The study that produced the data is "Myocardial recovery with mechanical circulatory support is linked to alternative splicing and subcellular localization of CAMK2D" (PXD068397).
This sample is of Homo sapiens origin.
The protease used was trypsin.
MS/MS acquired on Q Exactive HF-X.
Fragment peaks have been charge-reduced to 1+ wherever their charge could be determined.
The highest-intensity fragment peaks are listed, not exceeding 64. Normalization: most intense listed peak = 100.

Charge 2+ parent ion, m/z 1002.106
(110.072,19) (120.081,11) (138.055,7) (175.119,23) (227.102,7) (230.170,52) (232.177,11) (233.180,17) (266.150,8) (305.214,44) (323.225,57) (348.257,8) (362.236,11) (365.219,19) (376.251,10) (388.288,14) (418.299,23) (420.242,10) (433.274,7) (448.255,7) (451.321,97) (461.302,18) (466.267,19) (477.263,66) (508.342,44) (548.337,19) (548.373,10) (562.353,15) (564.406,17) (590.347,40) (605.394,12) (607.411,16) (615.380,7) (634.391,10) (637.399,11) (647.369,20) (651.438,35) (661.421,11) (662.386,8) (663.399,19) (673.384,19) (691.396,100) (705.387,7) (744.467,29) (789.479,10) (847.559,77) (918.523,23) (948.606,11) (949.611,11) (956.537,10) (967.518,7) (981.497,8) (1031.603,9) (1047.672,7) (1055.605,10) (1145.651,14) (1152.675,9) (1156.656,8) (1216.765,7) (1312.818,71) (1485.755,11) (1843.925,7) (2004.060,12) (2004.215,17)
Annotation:
y1 +K[TMTpro]: 451.321
y2 +L: 564.406
y3 +S: 651.438
y5 +PV: 847.559
y6 +T: 948.606
y7 +V: 1047.672
y10 +PPA: 1312.818
b1 +[TMTpro]-G: 362.236
b2 +D: 477.263
b3 +L: 590.347
b4 +T: 691.396
b7 +PPA: 956.537
b8 +V: 1055.605
b9 +T: 1156.656
b4-H2O: 673.384
a3: 562.353
a4: 663.399
internal PPA: 266.150
internal PPAV: 365.219
internal PPAVT: 466.267
cleaved tag: 305.214
y6 isotope: 949.611
Putative IDs:
1. [TMTpro]-GDLTPPAVTPVSLK[TMTpro] - 99%
Modifications: a TMTpro tag on the N-terminus and a TMTpro tag on K14
Monoisotopic mass: 2002.1960 Da
Bonds covered: 10 of 13
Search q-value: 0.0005
Protein match: Nascent polypeptide-associated complex subunit alpha, muscle-specific form (NACA, E9PAV3)
Stretches of unproven order: P5-A7, P10-V11